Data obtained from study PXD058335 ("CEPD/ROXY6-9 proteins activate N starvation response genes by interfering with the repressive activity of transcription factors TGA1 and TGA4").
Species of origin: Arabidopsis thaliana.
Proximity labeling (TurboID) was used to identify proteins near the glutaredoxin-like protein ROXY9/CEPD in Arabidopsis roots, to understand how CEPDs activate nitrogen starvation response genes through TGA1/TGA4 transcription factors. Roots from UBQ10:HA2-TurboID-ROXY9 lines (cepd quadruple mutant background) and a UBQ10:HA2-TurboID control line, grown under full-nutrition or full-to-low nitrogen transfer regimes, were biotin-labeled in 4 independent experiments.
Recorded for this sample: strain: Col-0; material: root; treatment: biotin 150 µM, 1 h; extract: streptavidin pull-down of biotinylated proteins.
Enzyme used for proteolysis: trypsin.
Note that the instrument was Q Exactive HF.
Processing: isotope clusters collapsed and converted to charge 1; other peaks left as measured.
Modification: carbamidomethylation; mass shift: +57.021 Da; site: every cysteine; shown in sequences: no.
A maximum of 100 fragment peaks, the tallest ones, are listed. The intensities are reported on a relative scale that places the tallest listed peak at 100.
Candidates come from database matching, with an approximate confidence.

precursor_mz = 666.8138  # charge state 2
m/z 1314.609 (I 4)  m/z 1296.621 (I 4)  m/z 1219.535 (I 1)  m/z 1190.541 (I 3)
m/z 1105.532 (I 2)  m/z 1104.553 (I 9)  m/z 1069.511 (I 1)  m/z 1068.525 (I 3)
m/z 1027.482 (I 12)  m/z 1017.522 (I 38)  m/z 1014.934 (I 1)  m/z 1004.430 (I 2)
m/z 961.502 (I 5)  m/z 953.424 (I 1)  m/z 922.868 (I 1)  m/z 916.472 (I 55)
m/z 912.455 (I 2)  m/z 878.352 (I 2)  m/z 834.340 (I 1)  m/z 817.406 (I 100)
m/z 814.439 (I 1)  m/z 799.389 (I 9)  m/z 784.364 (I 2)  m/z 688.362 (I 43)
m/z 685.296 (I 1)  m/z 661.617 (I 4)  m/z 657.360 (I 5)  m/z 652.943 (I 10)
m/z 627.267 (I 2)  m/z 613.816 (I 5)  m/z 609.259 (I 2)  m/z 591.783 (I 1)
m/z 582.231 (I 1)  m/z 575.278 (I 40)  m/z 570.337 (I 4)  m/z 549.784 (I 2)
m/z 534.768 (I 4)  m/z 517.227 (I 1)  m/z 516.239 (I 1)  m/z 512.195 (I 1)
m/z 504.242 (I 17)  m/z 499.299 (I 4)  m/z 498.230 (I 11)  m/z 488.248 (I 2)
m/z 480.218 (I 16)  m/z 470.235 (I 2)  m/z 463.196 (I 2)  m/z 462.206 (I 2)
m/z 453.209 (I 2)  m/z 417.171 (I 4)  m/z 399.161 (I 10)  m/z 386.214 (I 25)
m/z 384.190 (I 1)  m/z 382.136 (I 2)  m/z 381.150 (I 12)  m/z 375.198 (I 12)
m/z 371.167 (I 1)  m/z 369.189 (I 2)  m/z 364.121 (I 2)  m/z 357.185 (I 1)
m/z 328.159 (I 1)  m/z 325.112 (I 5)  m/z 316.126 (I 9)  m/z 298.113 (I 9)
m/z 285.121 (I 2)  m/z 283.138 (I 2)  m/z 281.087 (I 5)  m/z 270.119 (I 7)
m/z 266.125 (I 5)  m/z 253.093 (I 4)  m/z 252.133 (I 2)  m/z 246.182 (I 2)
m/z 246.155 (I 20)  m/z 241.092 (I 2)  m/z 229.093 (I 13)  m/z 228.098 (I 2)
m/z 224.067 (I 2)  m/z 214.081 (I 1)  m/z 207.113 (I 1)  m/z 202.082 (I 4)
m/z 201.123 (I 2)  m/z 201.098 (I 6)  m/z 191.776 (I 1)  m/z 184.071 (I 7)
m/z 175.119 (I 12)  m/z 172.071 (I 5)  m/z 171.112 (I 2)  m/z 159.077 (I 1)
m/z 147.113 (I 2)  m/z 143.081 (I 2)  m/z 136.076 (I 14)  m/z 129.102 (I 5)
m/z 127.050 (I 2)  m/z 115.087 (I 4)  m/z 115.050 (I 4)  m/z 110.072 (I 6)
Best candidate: AAYDN[Ammonia-loss]GTSAIPNR (confidence 0.35)
Annotated peaks:
m/z 175.119: y1
m/z 386.214: y3
m/z 499.299: y4
m/z 570.337: y5
m/z 912.455: y9
m/z 1027.482: y10
m/z 1190.541: y11
m/z 143.081: b2
m/z 369.189: y3-NH3
m/z 115.087: a2
m/z 136.076: imm. Y